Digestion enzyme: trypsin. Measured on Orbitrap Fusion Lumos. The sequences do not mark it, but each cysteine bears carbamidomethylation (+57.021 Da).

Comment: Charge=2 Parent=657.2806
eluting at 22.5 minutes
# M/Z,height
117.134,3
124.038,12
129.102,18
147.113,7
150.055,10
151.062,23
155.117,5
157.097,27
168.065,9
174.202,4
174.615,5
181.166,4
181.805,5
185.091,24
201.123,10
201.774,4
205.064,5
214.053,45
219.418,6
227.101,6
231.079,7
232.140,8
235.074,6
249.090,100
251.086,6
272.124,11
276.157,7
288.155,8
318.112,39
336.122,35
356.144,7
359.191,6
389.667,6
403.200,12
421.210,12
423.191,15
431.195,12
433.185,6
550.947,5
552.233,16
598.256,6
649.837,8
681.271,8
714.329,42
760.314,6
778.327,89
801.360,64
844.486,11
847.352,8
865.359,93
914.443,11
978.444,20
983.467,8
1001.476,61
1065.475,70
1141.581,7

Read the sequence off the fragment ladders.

The precursor at m/z 657.2806, charge 2+, has a neutral mass of 1312.547 Da.

y ladder, read from the C-terminal end, beginning with water plus a proton (19.018):
y1 147.113: +128.095 = K
y2 276.157: +129.044 = E
y3 423.191: +147.034 = M(+15.99)
y4 552.233: +129.042 = E
y5 681.271: +129.038 = E
y6 778.327: +97.056 = P
y7 865.359: +87.032 = S
y8 978.444: +113.085 = L/I
y9 1065.475: +87.031 = S
Taking the last y ion from MH+ leaves 248.08 = a gap that fits M(+15.99) + T (order open)

b ions, from the N-terminus, starting at a proton (1.007):
b2 249.090: +248.083 = a gap that fits M(+15.99) + T (order open)
b3 336.122: +87.032 = S

Together the steps give [248.083]SLSPEEM[Oxidation]EK, with each open stretch written as its mass. L = Leu or Ile.

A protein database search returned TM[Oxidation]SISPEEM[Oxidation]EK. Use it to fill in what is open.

- TM[Oxidation]: calculated 248.083, observed 248.083
The whole peptide comes to 1312.553 Da, against 1312.547 measured.

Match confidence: very strong, 99%
Assigned peaks: 147.113 (y1), 276.157 (y2), 423.191 (y3), 552.233 (y4), 681.271 (y5), 778.327 (y6), 389.667 (y6++), 865.359 (y7), 433.185 (y7++), 978.444 (y8), 1065.475 (y9), 249.090 (b2), 336.122 (b3), 129.102 (y1-H2O), 359.191 (y3-CH4SO), 714.329 (y6-CH4SO), 760.314 (y6-H2O), 801.360 (y7-CH4SO), 847.352 (y7-H2O), 914.443 (y8-CH4SO), 1001.476 (y9-CH4SO), 185.091 (b2-CH4SO), 231.079 (b2-H2O), 272.124 (b3-CH4SO), 318.112 (b3-H2O), 431.195 (b4-H2O), 201.123 (int. SI), 227.101 (int. PE), 235.074 (int. M[Oxidation]S), 288.155 (int. SIS), 356.144 (int. PEE)